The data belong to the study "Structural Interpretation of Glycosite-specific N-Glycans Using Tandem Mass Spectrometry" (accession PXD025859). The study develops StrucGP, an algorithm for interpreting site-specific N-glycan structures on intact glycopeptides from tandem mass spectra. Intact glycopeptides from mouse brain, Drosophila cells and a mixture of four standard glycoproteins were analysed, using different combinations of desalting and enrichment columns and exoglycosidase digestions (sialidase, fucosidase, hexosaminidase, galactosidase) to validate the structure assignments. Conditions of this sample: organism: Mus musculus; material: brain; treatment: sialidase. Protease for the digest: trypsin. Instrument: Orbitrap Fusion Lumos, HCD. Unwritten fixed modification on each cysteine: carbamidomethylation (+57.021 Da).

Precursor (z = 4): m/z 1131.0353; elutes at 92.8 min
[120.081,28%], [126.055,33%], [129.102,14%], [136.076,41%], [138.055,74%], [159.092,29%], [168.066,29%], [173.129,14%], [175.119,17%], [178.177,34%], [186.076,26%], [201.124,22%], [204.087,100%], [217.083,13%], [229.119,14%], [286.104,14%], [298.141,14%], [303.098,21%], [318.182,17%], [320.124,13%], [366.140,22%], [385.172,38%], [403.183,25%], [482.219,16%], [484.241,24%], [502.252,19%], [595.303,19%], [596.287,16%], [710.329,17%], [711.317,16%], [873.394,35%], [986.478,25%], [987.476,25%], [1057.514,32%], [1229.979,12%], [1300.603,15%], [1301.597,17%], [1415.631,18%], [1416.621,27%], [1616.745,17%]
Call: VSDTVVEPYNATLSVHQ(deam)LVENTDETYSIDNEALYDICFR
Estimated confidence: less likely
Could also be: VSDTVVEPYNATLSVHQLVEN(deam)TDETYSIDNEALYDICFR (less likely); VSDTVVEPYN(deam)ATLSVHQLVENTDETYSIDNEALYDICFR (less likely); VSDTVVEPYNATLSVHQLVENTDETYSIDNEALYDICFR selected as M+1 (less likely)
Measured neutral mass: 4520.112 Da
Peak annotations (best match):
  175.119 y(1)+
  482.219 y(3)+
  595.303 y(4)+
  710.329 y(5)+
  873.394 y(6)+
  986.478 y(7)+
  1057.514 y(8)+
  1300.603 y(10)+
  1415.631 y(11)+
  403.183 b(4)+
  502.252 b(5)+
  385.172 b(4)-H2O+
  484.241 b(5)-H2O+
  120.081 imm(F)
  136.076 imm(Y)
  987.476 y(7)+ isotope
  1301.597 y(10)+ isotope